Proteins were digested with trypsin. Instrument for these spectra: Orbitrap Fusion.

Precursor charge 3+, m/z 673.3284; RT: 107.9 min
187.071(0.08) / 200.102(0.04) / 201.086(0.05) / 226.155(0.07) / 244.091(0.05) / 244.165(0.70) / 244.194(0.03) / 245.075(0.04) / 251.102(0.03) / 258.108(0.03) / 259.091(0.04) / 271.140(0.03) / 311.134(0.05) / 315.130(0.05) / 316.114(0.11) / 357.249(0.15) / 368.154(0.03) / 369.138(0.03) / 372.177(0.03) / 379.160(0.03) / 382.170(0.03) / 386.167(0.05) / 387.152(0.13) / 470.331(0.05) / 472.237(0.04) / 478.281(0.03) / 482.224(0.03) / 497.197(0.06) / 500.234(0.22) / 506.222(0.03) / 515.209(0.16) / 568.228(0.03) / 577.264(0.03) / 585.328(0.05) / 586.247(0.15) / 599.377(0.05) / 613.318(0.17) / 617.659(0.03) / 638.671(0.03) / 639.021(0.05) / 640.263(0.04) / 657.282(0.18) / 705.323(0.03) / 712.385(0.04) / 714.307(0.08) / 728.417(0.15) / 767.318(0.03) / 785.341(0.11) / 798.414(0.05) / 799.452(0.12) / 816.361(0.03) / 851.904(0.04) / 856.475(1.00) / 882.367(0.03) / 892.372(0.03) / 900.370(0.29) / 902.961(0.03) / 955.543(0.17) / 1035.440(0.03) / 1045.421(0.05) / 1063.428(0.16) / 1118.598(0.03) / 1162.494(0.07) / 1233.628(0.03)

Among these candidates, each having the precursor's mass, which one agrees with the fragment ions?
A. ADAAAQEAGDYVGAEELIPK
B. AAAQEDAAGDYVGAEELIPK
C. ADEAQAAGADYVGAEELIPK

The answer is ADEAQAAGADYVGAEELIPK, option C.

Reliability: high, 99%
Fragment assignments:
- 856.475: y8
- 244.165: y2
- 900.370: b10
- 657.282: b7
- 955.543: y9
- 1063.428: b11
- 515.209: b5
- 728.417: y6
- 357.249: y3
- 586.247: b6
- 387.152: b4
- 799.452: y7
- 316.114: b3
- 785.341: b9
- 714.307: b8
- 187.071: b2
- 1162.494: b12
- 226.155: y2-H2O
- 497.197: b5-H2O
- 315.130: int AGAD
- 244.091: int GAD
- 599.377: y5
- 470.331: y4
- 1045.421: b11-H2O
- 201.086: int EA
- 259.091: int EE
- 245.075: int DE
- 200.102: int AQ
- 640.263: b7-NH3
- 1035.440: a11
- 369.138: b4-H2O
- 258.108: int GAE
- 568.228: b6-H2O
- 478.281: y9^2
- 271.140: int AQA
- 767.318: b9-H2O
- 882.367: b10-H2O
- 1233.628: y11
- 1118.598: y10
- 372.177: int EEL